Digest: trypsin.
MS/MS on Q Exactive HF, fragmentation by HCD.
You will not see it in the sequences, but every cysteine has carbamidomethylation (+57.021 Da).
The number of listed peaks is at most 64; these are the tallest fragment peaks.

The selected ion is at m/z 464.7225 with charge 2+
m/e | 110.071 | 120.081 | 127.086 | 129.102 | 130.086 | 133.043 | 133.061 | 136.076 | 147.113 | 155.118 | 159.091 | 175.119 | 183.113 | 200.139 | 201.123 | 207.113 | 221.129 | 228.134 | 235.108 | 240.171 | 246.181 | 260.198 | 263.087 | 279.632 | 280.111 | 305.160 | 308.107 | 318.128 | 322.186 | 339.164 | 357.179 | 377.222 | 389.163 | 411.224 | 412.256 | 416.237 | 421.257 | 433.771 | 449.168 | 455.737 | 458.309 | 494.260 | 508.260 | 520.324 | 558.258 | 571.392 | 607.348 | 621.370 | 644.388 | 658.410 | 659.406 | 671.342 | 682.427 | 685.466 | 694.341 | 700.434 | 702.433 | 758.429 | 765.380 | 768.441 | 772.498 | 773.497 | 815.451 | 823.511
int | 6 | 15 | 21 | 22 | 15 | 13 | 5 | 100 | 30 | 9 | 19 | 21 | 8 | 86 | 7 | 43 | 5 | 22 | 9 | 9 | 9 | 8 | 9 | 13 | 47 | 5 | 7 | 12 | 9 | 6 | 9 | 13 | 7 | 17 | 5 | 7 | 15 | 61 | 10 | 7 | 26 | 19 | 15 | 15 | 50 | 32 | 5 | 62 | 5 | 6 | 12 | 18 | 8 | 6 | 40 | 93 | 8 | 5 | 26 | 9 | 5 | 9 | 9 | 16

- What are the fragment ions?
  147.113 -> y1+ +K, 246.181 -> y2+ +V, 377.222 -> y3+ +M, 508.260 -> y4+ +M, 694.341 -> y5+ +W, 765.380 -> y6+ +A, 235.108 -> b2+ +YA, 129.102 -> y1-H2O+, 130.086 -> y1-NH3+, 339.164 -> y5-NH3++, 207.113 -> a2+, 389.163 -> internal AWM, 449.168 -> internal WMM, 136.076 -> imm. Y, 159.091 -> imm. W

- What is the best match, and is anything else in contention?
  YAWMMVK
Reliability: 99%